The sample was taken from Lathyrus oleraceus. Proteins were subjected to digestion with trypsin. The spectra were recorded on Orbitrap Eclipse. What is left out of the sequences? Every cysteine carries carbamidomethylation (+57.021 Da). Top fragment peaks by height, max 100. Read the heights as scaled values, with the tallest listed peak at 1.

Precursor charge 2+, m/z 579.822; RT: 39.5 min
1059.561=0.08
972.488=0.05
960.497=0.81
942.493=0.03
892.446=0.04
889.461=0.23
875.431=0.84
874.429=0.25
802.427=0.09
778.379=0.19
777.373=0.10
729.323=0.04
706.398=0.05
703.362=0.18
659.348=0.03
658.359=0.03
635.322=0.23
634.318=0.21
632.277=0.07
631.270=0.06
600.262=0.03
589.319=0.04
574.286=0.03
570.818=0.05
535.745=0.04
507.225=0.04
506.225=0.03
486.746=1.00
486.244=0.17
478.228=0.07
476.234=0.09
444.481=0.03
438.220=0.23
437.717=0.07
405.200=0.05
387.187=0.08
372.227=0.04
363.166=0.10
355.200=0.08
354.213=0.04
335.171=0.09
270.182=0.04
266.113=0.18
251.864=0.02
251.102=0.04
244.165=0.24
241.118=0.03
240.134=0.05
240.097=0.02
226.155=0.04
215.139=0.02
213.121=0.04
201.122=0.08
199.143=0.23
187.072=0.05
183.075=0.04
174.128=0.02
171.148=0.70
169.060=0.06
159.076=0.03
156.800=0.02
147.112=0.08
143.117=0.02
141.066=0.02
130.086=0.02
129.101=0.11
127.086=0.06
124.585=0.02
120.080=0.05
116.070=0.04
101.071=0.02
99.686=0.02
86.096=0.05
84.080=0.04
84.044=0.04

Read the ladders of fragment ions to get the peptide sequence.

Given a precursor m/z of 579.822 and a charge of 2+, the neutral mass equals 1157.629 Da.

The y series is read from the C-terminus and starts from water plus a proton (19.018):
y1 147.112: +128.094 = K
y3 405.200: +258.088 = maybe E + E
y4 476.234: +71.034 = A
y5 589.319: +113.085 = L/I
y6 703.362: +114.043 = N
y7 802.427: +99.065 = V
y8 889.461: +87.034 = S
y9 960.497: +71.036 = A
y10 1059.561: +99.064 = V
Difference between MH+ and the last y ion: 99.08 = V

Series: b; read from: N-terminus; start: a proton (1.007):
b2 199.143: +198.136 = maybe V + V
b3 270.182: +71.039 = A

The steps fix VVASVNLA{258.088}K, where a mass stands for residues that they leave open. Any L could be I.

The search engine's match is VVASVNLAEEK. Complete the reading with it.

258.088: EE, 258.085 by calculation
The whole peptide comes to 1157.629 Da, against 1157.629 measured.

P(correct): 99%
Peak identities:
immonium E-H2O 84.044
immonium K-NH3 84.080
immonium L/I 86.096
y1-H2O 129.101
y1-NH3 130.086
y1 147.112
a2 171.148
b2 199.143
b3 270.182
y3-H2O 387.187
y3 405.200
y4 476.234
prec-H2O^2+ 570.818
y5 589.319
y6 703.362
y7 802.427
y8 889.461
y9-H2O 942.493
y9 960.497
y10 1059.561